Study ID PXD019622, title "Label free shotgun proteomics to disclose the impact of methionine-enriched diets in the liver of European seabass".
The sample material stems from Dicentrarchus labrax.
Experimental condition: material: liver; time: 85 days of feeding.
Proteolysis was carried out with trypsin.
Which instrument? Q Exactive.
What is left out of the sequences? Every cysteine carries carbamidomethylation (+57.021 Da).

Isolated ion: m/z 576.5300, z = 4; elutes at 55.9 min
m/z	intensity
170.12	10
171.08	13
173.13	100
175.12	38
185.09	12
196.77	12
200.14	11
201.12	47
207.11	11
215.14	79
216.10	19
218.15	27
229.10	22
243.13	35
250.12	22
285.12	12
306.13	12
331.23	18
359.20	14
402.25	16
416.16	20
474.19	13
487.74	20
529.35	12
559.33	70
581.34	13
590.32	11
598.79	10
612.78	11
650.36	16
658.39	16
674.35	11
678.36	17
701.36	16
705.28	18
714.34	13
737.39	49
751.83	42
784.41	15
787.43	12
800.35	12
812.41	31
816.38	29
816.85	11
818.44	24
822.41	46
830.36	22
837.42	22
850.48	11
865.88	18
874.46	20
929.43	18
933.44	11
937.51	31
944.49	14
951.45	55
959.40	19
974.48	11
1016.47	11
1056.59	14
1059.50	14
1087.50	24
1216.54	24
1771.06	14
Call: IETGVRDGDEVSAHYDPMIAK
Probability correct: 90%
Modified residues: none
Cleavages seen: 7 of 20
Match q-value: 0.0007
Residues the ladder does not order: I1-E2, T3-A13, P17-M18, A20-K21
Fragment annotation: y2-H2O (200.14); y2-NH3 (201.12); a2 (215.14); y2 (218.15); b2 (243.13); y3 (331.23); int HYD (416.16); y8++ (487.74); y5 (559.33); y6 (674.35); y7 (837.42); y8 (974.48)